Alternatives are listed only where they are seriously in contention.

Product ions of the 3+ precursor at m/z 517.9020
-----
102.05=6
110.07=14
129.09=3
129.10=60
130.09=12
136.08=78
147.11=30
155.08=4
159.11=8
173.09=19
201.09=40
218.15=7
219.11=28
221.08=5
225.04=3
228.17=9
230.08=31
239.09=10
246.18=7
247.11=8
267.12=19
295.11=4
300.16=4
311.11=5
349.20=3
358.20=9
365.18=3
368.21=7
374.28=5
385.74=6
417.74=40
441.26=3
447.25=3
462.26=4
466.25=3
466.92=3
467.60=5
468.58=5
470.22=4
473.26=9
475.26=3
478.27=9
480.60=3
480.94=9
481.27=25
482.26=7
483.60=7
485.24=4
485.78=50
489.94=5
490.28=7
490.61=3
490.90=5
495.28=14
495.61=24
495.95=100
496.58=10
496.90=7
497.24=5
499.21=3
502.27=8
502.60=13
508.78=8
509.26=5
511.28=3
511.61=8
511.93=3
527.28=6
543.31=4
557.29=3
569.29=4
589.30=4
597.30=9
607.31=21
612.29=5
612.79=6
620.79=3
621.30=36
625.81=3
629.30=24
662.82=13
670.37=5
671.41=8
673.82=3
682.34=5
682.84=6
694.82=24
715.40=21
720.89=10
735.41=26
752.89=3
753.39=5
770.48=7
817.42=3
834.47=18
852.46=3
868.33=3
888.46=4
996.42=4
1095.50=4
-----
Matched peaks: [(147.11, "y1"), (246.18, "y2"), (374.28, "y3"), (715.40, "y6"), (358.20, "y6++"), (852.46, "y7"), (621.30, "y11++"), (694.82, "y12++"), (311.11, "b2"), (129.10, "y1-H2O"), (130.09, "y1-NH3"), (228.17, "y2-H2O"), (349.20, "y6-H2O++"), (612.29, "y11-H2O++"), (612.79, "y11-NH3++"), (662.82, "y12-CH4SO++"), (247.11, "b2-CH4SO"), (470.22, "int. PEDK"), (569.29, "int. PEDKV"), (102.05, "imm. E"), (110.07, "imm. H"), (136.08, "imm. Y")]
Interpretation: YM[Oxidation]GMSNHPEDKVK - fair, 75%; or YMGM[Oxidation]SNHPEDKVK - speculative, 20%
Probably co-isolated: AEVKELM[Oxidation]AK, charge 2, m/z 517.78; its peaks: b2 201.09, y2 218.15, b3 300.16, y3 365.18, y4 478.27, b5 557.29, y5 607.31, y6 735.41, y7 834.47

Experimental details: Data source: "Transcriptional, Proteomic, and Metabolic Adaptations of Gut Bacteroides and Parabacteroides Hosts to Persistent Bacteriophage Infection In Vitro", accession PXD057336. Cleaved with trypsin. MS2 spectra: HCD, acquired on Orbitrap Exploris 480.